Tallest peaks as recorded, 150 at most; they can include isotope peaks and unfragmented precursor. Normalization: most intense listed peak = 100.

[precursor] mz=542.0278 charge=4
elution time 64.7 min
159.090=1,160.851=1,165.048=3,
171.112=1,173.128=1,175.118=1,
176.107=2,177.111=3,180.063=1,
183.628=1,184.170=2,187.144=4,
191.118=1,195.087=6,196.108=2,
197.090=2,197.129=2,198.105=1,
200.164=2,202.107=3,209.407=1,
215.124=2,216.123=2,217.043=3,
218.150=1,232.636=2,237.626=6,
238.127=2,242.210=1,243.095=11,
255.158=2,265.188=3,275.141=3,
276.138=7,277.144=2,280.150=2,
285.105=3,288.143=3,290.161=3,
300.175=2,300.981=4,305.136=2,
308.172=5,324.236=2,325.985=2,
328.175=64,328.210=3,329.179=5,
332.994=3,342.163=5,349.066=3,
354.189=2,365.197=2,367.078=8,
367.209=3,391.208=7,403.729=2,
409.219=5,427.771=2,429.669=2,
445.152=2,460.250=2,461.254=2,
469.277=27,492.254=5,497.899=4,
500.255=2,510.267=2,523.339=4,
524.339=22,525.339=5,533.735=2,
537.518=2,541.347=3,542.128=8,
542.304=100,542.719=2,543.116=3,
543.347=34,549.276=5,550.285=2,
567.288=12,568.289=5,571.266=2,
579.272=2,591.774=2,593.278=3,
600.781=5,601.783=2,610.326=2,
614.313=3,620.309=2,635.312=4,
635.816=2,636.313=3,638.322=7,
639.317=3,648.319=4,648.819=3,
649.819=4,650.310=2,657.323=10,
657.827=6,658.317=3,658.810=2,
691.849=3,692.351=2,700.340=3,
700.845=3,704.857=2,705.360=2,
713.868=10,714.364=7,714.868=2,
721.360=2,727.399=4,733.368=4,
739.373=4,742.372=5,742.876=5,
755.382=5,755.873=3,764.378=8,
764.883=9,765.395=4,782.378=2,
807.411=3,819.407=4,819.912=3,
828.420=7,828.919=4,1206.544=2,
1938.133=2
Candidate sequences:
1. HGLTTGATLISDQWLLTTAK, carrying a calcium ion in place of two protons (+37.947 Da) at an undetermined site	probable
From protein: Haptoglobin (Hp, Q61646); Position in protein: 124-143; Taxon: Mus musculus
Identified fragments: [(159.090, "Imm-W"), (195.087, "b2"), (196.108, "b4-H2O^2"), (218.150, "y2"), (275.141, "b6-H2O^2"), (290.161, "b3-H2O"), (308.172, "b3"), (391.208, "b4-H2O"), (409.219, "b4"), (492.254, "b5-H2O"), (510.267, "b5"), (549.276, "b6-H2O"), (550.285, "b6-H2O isotope"), (567.288, "b6"), (568.289, "b6 isotope"), (591.774, "y10-H2O^2"), (600.781, "y10^2"), (610.326, "a7"), (620.309, "b7-H2O"), (638.322, "b7"), (648.319, "y11-H2O^2"), (648.819, "y11-H2O^2 isotope"), (657.323, "y11^2"), (657.827, "y11^2 isotope"), (704.857, "y12-H2O^2"), (705.360, "y12-NH3^2"), (713.868, "y12^2"), (714.364, "y12^2 isotope"), (714.868, "y12^2 2nd isotope"), (721.360, "b8-H2O"), (739.373, "b8"), (755.382, "y13-H2O^2"), (755.873, "y13-NH3^2"), (819.407, "y15-H2O^2"), (819.912, "y15-H2O^2 isotope"), (828.420, "y15^2"), (828.919, "y15^2 isotope")]

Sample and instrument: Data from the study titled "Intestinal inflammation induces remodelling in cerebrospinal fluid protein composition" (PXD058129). Source species: Mus musculus. CSF (20 µL) enriched with PreOmics ENRICH-iST kit, trypsin digestion, desalting; EASY-nLC 1000 C18 column, 100 min gradient, Q Exactive data-dependent acquisition, label-free. Protein digestion was performed with trypsin. Data acquired on Q Exactive.